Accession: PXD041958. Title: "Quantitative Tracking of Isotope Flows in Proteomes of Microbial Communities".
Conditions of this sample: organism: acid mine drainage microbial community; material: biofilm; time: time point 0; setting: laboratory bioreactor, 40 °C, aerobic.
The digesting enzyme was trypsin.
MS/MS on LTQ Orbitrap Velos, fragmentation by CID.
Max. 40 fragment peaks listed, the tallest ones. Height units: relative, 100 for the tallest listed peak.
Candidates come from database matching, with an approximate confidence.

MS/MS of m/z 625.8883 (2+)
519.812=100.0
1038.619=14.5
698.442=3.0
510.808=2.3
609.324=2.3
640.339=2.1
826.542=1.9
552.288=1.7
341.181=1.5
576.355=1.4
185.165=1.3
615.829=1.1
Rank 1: VIPDKPLVIEK
How sure: strong, 90%
Modified residues: none; Elemental formula: C59H103N13O16; Monoisotopic mass: 1249.7646 Da; Bonds covered: 4 of 10; Neutral mass: 1249.762 Da; Order taken from the database: P3-D4, P6-K11
Peak annotations:
519.812=100.0 <y(9)^2>
1038.619=14.5 <y(9)>
698.442=3.0 <y(6)>
510.808=2.3 <y(9)-18^2>
609.324=2.3 <unassigned>
640.339=2.1 <unassigned>
826.542=1.9 <y(7)>
552.288=1.7 <unassigned>
341.181=1.5 <int. PDK>
576.355=1.4 <y(10)^2>
185.165=1.3 <a(2)>
615.829=1.1 <unassigned>